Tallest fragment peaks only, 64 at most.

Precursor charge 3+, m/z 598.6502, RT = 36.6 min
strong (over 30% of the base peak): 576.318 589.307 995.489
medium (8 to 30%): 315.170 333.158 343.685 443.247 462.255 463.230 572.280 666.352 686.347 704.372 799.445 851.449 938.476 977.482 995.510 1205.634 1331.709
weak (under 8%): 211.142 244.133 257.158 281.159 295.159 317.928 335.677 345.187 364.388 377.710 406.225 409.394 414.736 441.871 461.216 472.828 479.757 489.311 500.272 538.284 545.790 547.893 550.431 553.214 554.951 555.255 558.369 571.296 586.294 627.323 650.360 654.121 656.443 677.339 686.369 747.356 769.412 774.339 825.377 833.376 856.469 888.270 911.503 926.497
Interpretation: KQFGQPIGSFQLMQGK [high]
Mods: none; Elemental formula: C81H128N22O22S; Mass error: -0.4 ppm; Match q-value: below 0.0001; Protein: Isovaleryl-CoA dehydrogenase, mitochondrial (CCNA_02254, A0A0H3C9D3); Residues: 275-290; Species: Caulobacter vibrioides; Observed mass: 1792.929 Da
What each peak is:
y4 463.230
y5 +L 576.318
y6 +Q 704.372
y7 +F 851.449
y8 +S 938.476
y9 +G 995.489
y11 +PI 1205.634
b2 +KQ 257.158
b5 +FGQ 589.307
b5 2+ 295.159
b6 +P 686.369
b6 2+ 343.685
b7 +I 799.445
b8 +G 856.469
b10 2+ +SF 545.790
b12 +QL 1331.709
b12 2+ 666.352
y3-NH3 315.170
y9-H2O 977.482
b4-H2O 443.247
b5-H2O 571.296
b5-NH3 572.280
int(QFG) 333.158
int(QFGQ) 461.216

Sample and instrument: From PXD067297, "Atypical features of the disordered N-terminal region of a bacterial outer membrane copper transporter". Source organism: Caulobacter vibrioides NA1000. Recorded for this sample: strain: NA1000; medium: PYE. Digestion: trypsin. Analysis was carried out on timsTOF Pro.